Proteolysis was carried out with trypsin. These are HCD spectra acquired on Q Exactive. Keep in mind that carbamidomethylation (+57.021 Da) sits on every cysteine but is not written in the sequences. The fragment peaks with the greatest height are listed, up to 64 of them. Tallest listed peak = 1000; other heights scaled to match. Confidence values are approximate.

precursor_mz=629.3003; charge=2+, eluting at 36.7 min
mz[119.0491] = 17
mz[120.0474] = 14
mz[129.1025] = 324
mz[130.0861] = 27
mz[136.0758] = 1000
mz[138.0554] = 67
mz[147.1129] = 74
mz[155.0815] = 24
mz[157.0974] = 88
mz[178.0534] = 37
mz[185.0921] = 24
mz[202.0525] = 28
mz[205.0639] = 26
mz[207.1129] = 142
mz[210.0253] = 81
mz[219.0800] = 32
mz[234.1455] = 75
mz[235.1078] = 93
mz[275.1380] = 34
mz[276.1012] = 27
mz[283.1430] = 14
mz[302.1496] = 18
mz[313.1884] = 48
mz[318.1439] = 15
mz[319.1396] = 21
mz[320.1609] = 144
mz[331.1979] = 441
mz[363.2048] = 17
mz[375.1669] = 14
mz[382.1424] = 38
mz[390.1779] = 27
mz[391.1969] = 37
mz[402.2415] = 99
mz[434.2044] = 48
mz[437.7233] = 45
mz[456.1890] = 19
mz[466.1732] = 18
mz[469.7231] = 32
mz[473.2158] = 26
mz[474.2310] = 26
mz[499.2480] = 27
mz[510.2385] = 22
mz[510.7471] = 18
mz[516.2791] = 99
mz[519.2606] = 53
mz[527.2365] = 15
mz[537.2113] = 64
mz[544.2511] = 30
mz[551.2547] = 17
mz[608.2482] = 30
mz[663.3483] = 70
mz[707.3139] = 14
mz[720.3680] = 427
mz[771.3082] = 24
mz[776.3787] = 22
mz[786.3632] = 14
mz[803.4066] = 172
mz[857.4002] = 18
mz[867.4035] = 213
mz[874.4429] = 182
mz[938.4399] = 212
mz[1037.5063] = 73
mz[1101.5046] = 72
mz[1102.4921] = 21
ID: GVYAM(+15.99)GFNAPSK
Match confidence: 0.99
Other contenders: none in contention
Mods: oxidation on M5
Formula: C56H84N14O17S
Error: +0.1 ppm
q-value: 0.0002
Labelled peaks:
mz[119.0491] = 17 [unknown]
mz[120.0474] = 14 [unknown]
mz[129.1025] = 324 [a2+]
mz[130.0861] = 27 [y1-NH3+]
mz[136.0758] = 1000 [imm(Y)]
mz[138.0554] = 67 [unknown]
mz[147.1129] = 74 [y1+]
mz[155.0815] = 24 [unknown]
mz[157.0974] = 88 [b2+]
mz[178.0534] = 37 [unknown]
mz[185.0921] = 24 [internal PS]
mz[202.0525] = 28 [unknown]
mz[205.0639] = 26 [internal M(+15.99)G]
mz[207.1129] = 142 [internal YA-CO]
mz[210.0253] = 81 [unknown]
mz[219.0800] = 32 [internal AM(+15.99)]
mz[234.1455] = 75 [y2+]
mz[235.1078] = 93 [internal YA]
mz[275.1380] = 34 [unknown]
mz[276.1012] = 27 [internal AM(+15.99)G]
mz[283.1430] = 14 [unknown]
mz[302.1496] = 18 [b3-H2O+]
mz[313.1884] = 48 [y3-H2O+]
mz[318.1439] = 15 [unknown]
mz[319.1396] = 21 [internal GFN]
mz[320.1609] = 144 [b3+]
mz[331.1979] = 441 [y3+]
mz[363.2048] = 17 [a4+]
mz[375.1669] = 14 [unknown]
mz[382.1424] = 38 [internal YAM(+15.99)]
mz[390.1779] = 27 [internal GFNA]
mz[391.1969] = 37 [b4+]
mz[402.2415] = 99 [unknown]
mz[434.2044] = 48 [y8++]
mz[437.7233] = 45 [y9-CH4SO++]
mz[456.1890] = 19 [unknown]
mz[466.1732] = 18 [internal M(+15.99)GFN]
mz[469.7231] = 32 [y9++]
mz[473.2158] = 26 [unknown]
mz[474.2310] = 26 [unknown]
mz[499.2480] = 27 [y5-NH3+]
mz[510.2385] = 22 [unknown]
mz[510.7471] = 18 [unknown]
mz[516.2791] = 99 [y5+]
mz[519.2606] = 53 [y10-CH4SO++]
mz[527.2365] = 15 [unknown]
mz[537.2113] = 64 [unknown]
mz[544.2511] = 30 [unknown]
mz[551.2547] = 17 [y10++]
mz[608.2482] = 30 [unknown]
mz[663.3483] = 70 [y6+]
mz[707.3139] = 14 [unknown]
mz[720.3680] = 427 [y7+]
mz[771.3082] = 24 [unknown]
mz[776.3787] = 22 [unknown]
mz[786.3632] = 14 [unknown]
mz[803.4066] = 172 [y8-CH4SO+]
mz[857.4002] = 18 [unknown]
mz[867.4035] = 213 [y8+]
mz[874.4429] = 182 [y9-CH4SO+]
mz[938.4399] = 212 [y9+]
mz[1037.5063] = 73 [y10-CH4SO+]
mz[1101.5046] = 72 [y10+]
mz[1102.4921] = 21 [unknown]